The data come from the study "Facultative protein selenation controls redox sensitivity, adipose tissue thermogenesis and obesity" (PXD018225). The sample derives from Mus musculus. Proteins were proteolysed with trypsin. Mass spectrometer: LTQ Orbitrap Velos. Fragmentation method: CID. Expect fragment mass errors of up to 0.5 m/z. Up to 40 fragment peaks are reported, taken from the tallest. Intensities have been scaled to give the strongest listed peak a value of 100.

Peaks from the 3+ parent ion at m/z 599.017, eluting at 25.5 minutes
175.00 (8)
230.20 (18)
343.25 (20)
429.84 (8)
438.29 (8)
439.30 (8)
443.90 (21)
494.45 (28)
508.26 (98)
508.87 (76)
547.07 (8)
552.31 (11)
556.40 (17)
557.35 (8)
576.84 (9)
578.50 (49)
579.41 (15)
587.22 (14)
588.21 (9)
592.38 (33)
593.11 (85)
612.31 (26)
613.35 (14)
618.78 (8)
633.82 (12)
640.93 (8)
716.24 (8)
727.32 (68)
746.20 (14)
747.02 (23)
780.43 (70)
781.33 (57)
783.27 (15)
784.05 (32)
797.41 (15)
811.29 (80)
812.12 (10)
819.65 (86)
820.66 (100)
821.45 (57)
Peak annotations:
ion	m/z
y1 +R	175.00
y5	612.31
y7 +PA	780.43
y9++ +K(+229.16)E	633.82
y10++ +W	727.32
b1 +(+229.16)-I	343.25
b3++ +WK(+229.16)	443.90
b4++ +E	508.26
b6++ +PA	592.38
b7++ +P	640.93
b10++ +PNE	811.29
p-H2O+++	593.11
y5 M+1	613.35
Top candidate: (+229.16)-IWK(+229.16)EPAPPNER - confident
Theoretical neutral mass: 1794.0194 Da; Explained intensity: 43%; Bonds covered: 7 of 10; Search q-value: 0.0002; Neutral mass: 1794.029 Da; Order taken from the database: P5-A6, P8-E10